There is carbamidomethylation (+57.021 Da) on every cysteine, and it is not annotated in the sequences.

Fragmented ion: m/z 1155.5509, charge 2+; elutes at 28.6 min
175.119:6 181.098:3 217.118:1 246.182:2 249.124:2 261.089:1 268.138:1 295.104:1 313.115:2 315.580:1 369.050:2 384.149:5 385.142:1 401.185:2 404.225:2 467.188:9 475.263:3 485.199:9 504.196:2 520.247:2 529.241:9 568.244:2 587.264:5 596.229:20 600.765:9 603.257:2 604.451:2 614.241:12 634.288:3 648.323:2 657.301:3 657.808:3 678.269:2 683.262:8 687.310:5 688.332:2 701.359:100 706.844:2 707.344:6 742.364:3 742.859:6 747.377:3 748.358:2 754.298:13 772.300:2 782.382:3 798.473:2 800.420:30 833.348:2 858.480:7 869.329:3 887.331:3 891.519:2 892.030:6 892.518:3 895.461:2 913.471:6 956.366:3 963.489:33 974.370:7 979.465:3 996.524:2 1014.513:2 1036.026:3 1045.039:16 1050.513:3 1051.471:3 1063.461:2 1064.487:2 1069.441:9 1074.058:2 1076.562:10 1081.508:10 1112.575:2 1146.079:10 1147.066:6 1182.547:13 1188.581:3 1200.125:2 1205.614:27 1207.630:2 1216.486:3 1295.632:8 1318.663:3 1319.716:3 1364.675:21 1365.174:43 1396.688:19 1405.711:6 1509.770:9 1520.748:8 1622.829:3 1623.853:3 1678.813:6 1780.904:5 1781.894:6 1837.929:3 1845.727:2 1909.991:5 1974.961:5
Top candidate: QNSATESADSIEIYVPEAQTR isolated at M+1 (probable, 90%)
PTMs: none | Calculated monoisotopic mass: 2308.0819 Da | Organism: Homo sapiens | Neutral mass: 2309.087 Da (M+1 peak)
Ions assigned: y1 175.119 | b3-NH3 313.115 | b4-NH3 384.149 | b4 401.185 | y3 404.225 | y4 475.263 | b5-NH3 485.199 | b6-NH3 614.241 | y6 701.359 | b8-NH3 772.300 | y7 800.420 | b9-NH3 887.331 | y8 963.489 | b10-NH3 974.370 | y9 1076.562 | y10-NH3 1188.581 | y10 1205.614 | b12-NH3 1216.486 | y12 1405.711 | y13 1520.748 | y15 1678.813

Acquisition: Taxonomy: Homo sapiens. Conditions of this sample: run type: fraction series; strain: MHCC97H; material: cells; health: hepatocellular carcinoma; method: Q Exactive, data-dependent LC-MS/MS; fraction: fraction 21. Fragmentation = HCD.